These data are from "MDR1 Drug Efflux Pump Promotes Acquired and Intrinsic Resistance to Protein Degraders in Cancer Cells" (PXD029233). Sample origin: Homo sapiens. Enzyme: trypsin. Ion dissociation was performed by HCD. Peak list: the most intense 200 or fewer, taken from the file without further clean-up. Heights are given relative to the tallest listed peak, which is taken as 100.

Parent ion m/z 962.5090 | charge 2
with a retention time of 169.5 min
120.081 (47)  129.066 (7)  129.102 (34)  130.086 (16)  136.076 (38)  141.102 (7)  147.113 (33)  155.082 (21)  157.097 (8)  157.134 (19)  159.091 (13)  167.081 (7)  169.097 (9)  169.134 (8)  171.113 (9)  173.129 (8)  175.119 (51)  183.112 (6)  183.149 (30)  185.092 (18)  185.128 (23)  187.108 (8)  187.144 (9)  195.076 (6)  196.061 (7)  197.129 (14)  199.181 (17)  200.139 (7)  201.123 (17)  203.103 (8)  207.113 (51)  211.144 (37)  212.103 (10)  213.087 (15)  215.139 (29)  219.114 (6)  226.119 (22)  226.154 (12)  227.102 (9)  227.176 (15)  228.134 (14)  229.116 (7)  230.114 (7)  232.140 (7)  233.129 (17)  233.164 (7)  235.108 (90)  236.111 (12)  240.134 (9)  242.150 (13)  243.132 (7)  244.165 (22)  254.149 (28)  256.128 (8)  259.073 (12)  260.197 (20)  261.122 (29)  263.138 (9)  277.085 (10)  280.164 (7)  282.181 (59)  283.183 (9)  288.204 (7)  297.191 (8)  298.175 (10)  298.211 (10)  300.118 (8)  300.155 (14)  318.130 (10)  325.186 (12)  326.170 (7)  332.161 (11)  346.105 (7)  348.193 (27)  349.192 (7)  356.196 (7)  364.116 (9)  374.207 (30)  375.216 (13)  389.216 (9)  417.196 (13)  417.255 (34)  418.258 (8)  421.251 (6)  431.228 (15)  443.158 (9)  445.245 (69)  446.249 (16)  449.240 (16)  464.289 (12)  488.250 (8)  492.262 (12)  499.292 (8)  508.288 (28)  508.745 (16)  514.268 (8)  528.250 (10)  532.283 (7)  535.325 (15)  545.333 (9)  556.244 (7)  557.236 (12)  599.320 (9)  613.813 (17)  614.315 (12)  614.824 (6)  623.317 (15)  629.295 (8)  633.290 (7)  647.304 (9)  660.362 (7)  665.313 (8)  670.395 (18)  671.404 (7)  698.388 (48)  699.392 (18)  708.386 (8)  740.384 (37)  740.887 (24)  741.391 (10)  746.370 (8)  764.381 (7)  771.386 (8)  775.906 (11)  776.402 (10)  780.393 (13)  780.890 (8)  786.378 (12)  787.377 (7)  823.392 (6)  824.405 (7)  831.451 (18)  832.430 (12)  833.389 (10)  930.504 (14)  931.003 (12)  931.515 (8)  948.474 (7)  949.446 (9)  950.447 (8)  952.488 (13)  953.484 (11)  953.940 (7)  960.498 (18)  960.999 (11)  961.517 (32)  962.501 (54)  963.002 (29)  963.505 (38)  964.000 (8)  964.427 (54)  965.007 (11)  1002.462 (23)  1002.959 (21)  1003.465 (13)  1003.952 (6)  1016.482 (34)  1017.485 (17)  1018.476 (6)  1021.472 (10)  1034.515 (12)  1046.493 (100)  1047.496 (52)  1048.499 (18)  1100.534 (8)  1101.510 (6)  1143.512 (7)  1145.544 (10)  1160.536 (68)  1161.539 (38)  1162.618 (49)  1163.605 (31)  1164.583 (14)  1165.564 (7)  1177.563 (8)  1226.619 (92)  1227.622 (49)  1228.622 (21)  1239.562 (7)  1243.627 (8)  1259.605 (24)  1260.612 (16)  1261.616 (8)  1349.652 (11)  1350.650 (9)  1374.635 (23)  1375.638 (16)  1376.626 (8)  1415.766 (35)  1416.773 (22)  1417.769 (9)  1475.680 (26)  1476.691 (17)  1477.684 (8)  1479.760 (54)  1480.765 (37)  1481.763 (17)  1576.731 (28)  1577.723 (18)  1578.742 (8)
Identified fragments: 175.12 y1 | 232.14 y2 | 492.26 y4 | 1016.48 y9 | 508.75 y9^2 | 1226.62 y11 | 613.81 y11^2 | 1479.76 y14 | 740.38 y14^2 | 775.91 y15^2 | 261.12 b2 | 374.21 b3 | 445.25 b4 | 599.32 b6 | 698.39 b7 | 952.49 y9-64 | 1162.62 y11-64 | 1415.77 y14-64 | 708.39 y14-64^2 | 356.20 b3-18 | 233.13 a2 | 670.40 a7 | 930.50 parent-64^2 | 962.50 parent^2 | 226.12 internal APG | 254.15 internal PGV | 280.16 internal LPS-18 | 282.18 internal PLA | 298.18 internal LPS | 325.19 internal APGV | 464.29 internal PGVPL | 535.33 internal PLAPGV | 136.08 immonium Y | 283.18 internal PLA 13C | 446.25 b4 13C | 614.32 y11^2 13C | 671.40 a7 13C | 699.39 b7 13C | 740.89 y14^2 13C | 741.39 y14^2 13C2 | 776.40 y15^2 13C | 931.00 parent-64^2 13C | 953.48 y9-64 13C | 963.00 parent^2 13C | 963.51 parent^2 13C2 | 964.00 parent^2 13C3 | 1017.49 y9 13C | 1227.62 y11 13C | 1228.62 y11 13C2 | 1416.77 y14-64 13C | 1417.77 y14-64 13C2 | 1480.77 y14 13C | 1481.76 y14 13C2
Putative peptide: YPLAPGVPLPSPQDLM(+15.99)GR
Probability: 90%
Competing matches: none in contention
Modified residues: oxidation on M16
Chemical formula: C87H138N22O25S
Calculated monoisotopic mass: 1922.9924 Da
Backbone bonds with an ion: 9 of 17
Source protein: 1-phosphatidylinositol 4,5-bisphosphate phosphodiesterase beta-3 (PLCB3, Q01970)
Position in protein: 445-462
Species: Homo sapiens
Probably co-isolated: SFITTDVNPYYDSFVR (2+), giving 235.11 b2 | 348.19 b3 | 449.24 b4 | 508.29 y4 | 623.32 y5 | 665.31 b6 | 764.38 b7 | 786.38 y6 | 949.45 y7 | 1046.49 y8 | 1160.54 y9 | 1259.61 y10 | 1374.64 y11 | 1475.68 y12 | 1576.73 y13